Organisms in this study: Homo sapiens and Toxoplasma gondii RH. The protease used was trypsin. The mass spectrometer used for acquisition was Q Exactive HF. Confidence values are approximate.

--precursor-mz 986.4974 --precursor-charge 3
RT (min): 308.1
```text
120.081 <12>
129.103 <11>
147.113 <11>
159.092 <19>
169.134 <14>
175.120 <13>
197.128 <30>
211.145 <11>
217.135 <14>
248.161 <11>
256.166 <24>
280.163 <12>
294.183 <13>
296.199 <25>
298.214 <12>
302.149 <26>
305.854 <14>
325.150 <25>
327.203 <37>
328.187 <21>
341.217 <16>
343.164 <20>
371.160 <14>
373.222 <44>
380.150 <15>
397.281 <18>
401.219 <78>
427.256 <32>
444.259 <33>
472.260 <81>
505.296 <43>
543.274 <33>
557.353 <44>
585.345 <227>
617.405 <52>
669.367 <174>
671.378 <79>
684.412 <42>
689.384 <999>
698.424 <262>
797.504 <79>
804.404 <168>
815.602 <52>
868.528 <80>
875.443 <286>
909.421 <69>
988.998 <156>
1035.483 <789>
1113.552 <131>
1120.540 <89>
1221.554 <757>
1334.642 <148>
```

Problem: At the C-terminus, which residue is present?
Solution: The residue is lysine (K).

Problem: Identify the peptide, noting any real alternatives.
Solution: PFGVALLVAGVDDQGPSLWC[+57.0215]ADPSGTVTK [confident]

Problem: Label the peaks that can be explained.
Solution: {"120.081": "immonium F", "129.103": "y1-H2O", "147.113": "y1", "159.092": "immonium W", "217.135": "a2", "248.161": "y2", "298.214": "internal-ALL", "302.149": "b3", "327.203": "internal-VAGV", "341.217": "internal-GVAL", "343.164": "internal-AGVD", "373.222": "a4", "397.281": "internal-VALL", "401.219": "b4", "444.259": "a5", "472.260": "b5", "505.296": "y5", "543.274": "internal-PSGTVT", "585.345": "b6", "671.378": "y7-H2O", "689.384": "y7", "698.424": "b7", "797.504": "b8", "804.404": "y8", "868.528": "b9", "875.443": "y9", "1035.483": "y10", "1221.554": "y11", "1334.642": "y12"}

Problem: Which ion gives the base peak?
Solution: That peak, m/z 689.384, is y7: the last 7 residues (PSGTVTK), charge 1+.

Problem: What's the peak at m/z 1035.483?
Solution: m/z 1035.483 is identified as y10, representing the last 10 residues (CADPSGTVTK), charge 1+.

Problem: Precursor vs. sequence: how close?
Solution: Computed m/z 986.4953, giving +2.1 ppm error.